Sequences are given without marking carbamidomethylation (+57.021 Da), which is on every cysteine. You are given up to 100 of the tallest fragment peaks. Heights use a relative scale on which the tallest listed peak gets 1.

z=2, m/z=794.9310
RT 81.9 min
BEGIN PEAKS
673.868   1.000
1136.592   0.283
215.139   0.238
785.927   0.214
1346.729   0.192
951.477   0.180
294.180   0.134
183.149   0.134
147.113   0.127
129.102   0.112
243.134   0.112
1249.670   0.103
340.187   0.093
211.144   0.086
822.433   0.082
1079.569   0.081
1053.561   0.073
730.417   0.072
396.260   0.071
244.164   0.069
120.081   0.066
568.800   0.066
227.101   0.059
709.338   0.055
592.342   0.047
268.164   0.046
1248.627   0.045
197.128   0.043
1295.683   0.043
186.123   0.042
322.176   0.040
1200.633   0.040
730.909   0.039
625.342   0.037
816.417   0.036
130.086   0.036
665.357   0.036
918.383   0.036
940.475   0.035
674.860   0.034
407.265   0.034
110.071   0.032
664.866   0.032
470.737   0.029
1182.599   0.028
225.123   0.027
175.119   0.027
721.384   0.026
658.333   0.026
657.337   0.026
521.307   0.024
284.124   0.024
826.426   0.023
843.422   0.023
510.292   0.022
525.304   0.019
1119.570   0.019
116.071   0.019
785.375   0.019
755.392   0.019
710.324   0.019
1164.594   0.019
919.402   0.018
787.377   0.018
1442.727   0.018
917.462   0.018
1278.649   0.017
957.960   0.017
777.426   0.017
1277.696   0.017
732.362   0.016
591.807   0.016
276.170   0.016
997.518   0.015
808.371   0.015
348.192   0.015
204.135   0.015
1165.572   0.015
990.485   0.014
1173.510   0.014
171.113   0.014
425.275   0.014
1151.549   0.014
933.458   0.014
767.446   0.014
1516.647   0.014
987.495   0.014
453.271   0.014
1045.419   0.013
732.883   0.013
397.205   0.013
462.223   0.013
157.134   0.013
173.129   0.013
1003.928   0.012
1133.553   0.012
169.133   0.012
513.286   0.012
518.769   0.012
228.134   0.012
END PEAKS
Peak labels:
ion	m/z
immonium F	120.08
y1-H2O	129.10
y1-NH3	130.09
y1	147.11
int(LG)	171.11
int(LP-CO)	183.15
int(GK)	186.12
int(LP)	211.14
a2	215.14
b2-H2O	225.12
int(NL)	228.13
b2	243.13
int(PLG)	268.16
y2-H2O	276.17
y2	294.18
b3-H2O	322.18
b3	340.19
int(PLGK)	396.26
y3	407.27
a4	425.28
b4	453.27
b5	510.29
y4	521.31
int(PLGKE)	525.30
y10^2	568.80
b11^2	591.81
y5	592.34
y11^2	625.34
y12-H2O^2	664.87
y12-NH3^2	665.36
y12^2	673.87
y6	721.38
y13^2	730.42
parent-H2O^2	785.93
y7	822.43
y8-H2O	933.46
y8	951.48
b9	997.52
y9	1079.57
y10-NH3	1119.57
y10	1136.59
b11-H2O	1164.59
b11-NH3	1165.57
b11	1182.60
y11	1249.67
b12-NH3	1278.65
b12	1295.68
y12	1346.73
Match: ELPLGKETEANLFK, probability 0.99
Formula: C72H117N17O23 | Error: -2.1 ppm | Matched intensity: 77% | Measured neutral mass: 1587.847 Da | Stretches of unproven order: none

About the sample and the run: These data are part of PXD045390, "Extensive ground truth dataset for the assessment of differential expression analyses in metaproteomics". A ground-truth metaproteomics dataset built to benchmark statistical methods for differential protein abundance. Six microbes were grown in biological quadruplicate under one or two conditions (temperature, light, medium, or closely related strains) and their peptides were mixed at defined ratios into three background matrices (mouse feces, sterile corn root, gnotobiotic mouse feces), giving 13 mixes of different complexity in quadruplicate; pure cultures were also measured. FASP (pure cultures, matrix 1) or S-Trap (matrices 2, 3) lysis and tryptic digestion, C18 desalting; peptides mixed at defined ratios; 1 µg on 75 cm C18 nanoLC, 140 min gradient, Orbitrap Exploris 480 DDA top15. The enzyme used for digestion was trypsin. How were the spectra acquired? On Orbitrap Exploris 480, using HCD.